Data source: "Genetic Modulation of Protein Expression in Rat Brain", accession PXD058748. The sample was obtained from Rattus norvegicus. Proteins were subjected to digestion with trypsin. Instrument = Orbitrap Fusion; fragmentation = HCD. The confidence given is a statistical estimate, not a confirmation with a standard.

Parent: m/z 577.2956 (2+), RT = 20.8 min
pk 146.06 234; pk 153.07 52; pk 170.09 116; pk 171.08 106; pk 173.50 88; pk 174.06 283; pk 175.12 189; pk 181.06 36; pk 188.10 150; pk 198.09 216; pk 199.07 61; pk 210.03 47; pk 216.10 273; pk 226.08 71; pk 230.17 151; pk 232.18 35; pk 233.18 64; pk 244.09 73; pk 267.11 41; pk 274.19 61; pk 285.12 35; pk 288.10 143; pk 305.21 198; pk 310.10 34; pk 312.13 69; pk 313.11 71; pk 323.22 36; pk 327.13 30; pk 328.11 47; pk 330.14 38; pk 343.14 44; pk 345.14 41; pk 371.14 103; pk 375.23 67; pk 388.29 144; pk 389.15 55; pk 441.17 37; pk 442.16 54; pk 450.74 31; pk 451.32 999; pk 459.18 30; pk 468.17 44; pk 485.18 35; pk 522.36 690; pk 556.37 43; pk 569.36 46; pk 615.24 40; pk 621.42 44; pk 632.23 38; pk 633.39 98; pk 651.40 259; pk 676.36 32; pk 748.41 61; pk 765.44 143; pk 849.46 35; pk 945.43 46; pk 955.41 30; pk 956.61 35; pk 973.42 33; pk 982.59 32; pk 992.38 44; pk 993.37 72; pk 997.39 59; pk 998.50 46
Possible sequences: {"[Acetyl]-MNTNEAK[TMTpro]": "high"}
Modifications: acetylation on the N-terminus and a TMTpro tag on K7
Monoisotopic mass: 1152.5770 Da
Mass error: -0.3 ppm
Intensity explained: 66%
Bonds covered: 6 of 6
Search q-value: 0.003
Source protein: Adenylate kinase isoenzyme 5 (Ak5, A6HWM1)
Protein positions: 1-7
Organism: Rattus norvegicus
Precursor neutral mass: 1152.577 Da
Identified fragments:
pk 146.06 234 (a(1)); pk 153.07 52 (unknown); pk 170.09 116 (unknown); pk 171.08 106 (unknown); pk 173.50 88 (unknown); pk 174.06 283 (b(1)); pk 175.12 189 (unknown); pk 181.06 36 (unknown); pk 188.10 150 (int(NT-CO)); pk 198.09 216 (int(NT-H2O)); pk 199.07 61 (unknown); pk 210.03 47 (unknown); pk 216.10 273 (int(NT)); pk 226.08 71 (int(NE-H2O)); pk 230.17 151 (unknown); pk 232.18 35 (unknown); pk 233.18 64 (unknown); pk 244.09 73 (int(NE)); pk 267.11 41 (unknown); pk 274.19 61 (unknown); pk 285.12 35 (unknown); pk 288.10 143 (b(2)); pk 305.21 198 (tag ion); pk 310.10 34 (unknown); pk 312.13 69 (int(NTN-H2O)); pk 313.11 71 (unknown); pk 323.22 36 (unknown); pk 327.13 30 (int(TNE-H2O)); pk 328.11 47 (unknown); pk 330.14 38 (int(NTN)); pk 343.14 44 (unknown); pk 345.14 41 (int(TNE)); pk 371.14 103 (b(3)-H2O); pk 375.23 67 (unknown); pk 388.29 144 (unknown); pk 389.15 55 (b(3)); pk 441.17 37 (unknown); pk 442.16 54 (unknown); pk 450.74 31 (unknown); pk 451.32 999 (y(1)); pk 459.18 30 (int(NTNE)); pk 468.17 44 (unknown); pk 485.18 35 (b(4)-H2O); pk 522.36 690 (y(2)); pk 556.37 43 (unknown); pk 569.36 46 (unknown); pk 615.24 40 (unknown); pk 621.42 44 (unknown); pk 632.23 38 (b(5)); pk 633.39 98 (y(3)-H2O); pk 651.40 259 (y(3)); pk 676.36 32 (unknown); pk 748.41 61 (y(4)-NH3); pk 765.44 143 (y(4)); pk 849.46 35 (y(5)-NH3); pk 945.43 46 (unknown); pk 955.41 30 (unknown); pk 956.61 35 (unknown); pk 973.42 33 (unknown); pk 982.59 32 (unknown); pk 992.38 44 (unknown); pk 993.37 72 (unknown); pk 997.39 59 (unknown); pk 998.50 46 (unknown)